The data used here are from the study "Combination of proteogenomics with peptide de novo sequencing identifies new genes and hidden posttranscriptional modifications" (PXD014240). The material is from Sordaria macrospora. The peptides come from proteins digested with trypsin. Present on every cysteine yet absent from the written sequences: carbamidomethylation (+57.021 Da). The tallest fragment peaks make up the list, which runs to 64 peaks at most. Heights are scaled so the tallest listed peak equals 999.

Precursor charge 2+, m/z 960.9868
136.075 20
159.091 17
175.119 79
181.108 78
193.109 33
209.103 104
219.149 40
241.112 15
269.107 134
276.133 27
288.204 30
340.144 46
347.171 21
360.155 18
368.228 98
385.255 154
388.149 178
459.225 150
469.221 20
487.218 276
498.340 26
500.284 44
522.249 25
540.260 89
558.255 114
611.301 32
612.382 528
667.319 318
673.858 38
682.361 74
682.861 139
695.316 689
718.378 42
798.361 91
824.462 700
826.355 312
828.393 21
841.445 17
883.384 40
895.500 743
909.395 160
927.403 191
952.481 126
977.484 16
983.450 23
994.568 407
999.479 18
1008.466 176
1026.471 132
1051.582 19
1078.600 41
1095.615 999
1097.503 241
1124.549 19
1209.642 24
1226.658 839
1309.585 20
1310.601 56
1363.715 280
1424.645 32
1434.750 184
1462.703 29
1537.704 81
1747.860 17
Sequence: [-17.0265]-QEFVAHMTVAPDNLPLR
Reliability: 99%
Modified residues: cyclisation to pyroglutamate on the N-terminus | Molecular formula: C86H133N23O25S | Theoretical neutral mass: 1919.9564 Da | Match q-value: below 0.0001 | Source protein: NTF2-like domain-containing protein (SMACR_05855, A0A8S8ZIM7) | Residues: 233-249 | Neutral mass: 1919.959 Da | Residues the ladder does not order: Q1-F3, P11-D12
Explained peaks:
175.119 y_1
181.108 int AH-CO
209.103 int AH
241.112 int HM-CO
269.107 int HM
288.204 y_2
340.144 int AHM
360.155 a_3
368.228 y_3-NH3
385.255 y_3
388.149 b_3
459.225 a_4
469.221 int HMTV
487.218 b_4
498.340 y_4
558.255 b_5
612.382 y_5
667.319 a_6
682.361 y_12²⁺
695.316 b_6
798.361 a_7
824.462 y_7
826.355 b_7
895.500 y_8
909.395 b_8-H2O
927.403 b_8
994.568 y_9
1008.466 b_9-H2O
1026.471 b_9
1095.615 y_10
1097.503 b_10
1226.658 y_11
1309.585 b_12
1363.715 y_12
1434.750 y_13